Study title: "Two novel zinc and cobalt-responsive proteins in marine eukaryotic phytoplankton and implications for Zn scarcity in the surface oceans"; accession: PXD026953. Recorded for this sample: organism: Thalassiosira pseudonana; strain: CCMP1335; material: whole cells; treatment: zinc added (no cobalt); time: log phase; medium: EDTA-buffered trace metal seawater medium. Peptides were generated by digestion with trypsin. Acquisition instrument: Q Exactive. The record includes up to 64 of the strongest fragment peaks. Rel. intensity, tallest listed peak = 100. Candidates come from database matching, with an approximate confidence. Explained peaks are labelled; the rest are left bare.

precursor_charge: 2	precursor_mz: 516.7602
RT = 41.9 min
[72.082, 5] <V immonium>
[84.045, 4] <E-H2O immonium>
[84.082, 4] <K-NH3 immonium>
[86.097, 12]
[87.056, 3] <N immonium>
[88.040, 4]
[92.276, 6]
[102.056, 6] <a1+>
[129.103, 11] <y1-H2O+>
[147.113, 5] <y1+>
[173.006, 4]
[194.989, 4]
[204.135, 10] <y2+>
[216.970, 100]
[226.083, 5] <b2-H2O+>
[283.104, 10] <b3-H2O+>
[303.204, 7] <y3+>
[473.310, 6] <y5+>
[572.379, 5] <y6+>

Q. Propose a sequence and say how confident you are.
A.
1) ENGC[Carbamidomethyl]VAVVGK (confidence 99%)